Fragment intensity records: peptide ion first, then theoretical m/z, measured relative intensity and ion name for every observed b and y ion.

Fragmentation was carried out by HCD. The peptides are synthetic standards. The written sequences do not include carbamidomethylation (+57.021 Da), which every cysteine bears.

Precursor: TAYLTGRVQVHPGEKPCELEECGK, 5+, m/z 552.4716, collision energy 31
147.113;22 y1
173.092;75 b2
204.134;15 y2
336.155;8 b3
364.165;14 y3
511.562;47 y13^3
557.248;9 y14^3
561.234;12 y9^2
607.309;25 b6
622.250;11 y5
625.281;9 y10^2
675.339;9 b18^3
735.334;14 y6
737.021;9 y19^3
766.840;100 y13^2
770.704;57 y20^3
808.398;33 y21^3
1121.460;11 y9

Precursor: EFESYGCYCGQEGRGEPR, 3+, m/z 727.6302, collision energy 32
175.119;9 y1
272.172;39 y2
277.118;15 b2
336.183;2 y6^2
400.704;2 y7^2
406.161;3 b3
458.236;3 y4
493.244;7 y9^2
573.259;13 y10^2
654.791;21 y11^2
671.358;5 y6
734.806;16 y12^2
763.317;100 y13^2
844.849;31 y14^2
888.365;47 y15^2
952.886;29 y16^2
985.481;2 y9
1026.420;2 y17^2

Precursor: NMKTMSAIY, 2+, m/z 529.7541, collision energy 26
182.081;90 y1
246.091;4 b2
295.165;17 y2
347.157;1 b6^2
382.675;8 b7^2
439.217;2 b8^2
475.233;2 b4
606.274;3 b5
685.323;1 y6
693.306;6 b6
764.343;100 b7
813.417;10 y7
877.427;43 b8
944.458;1 y8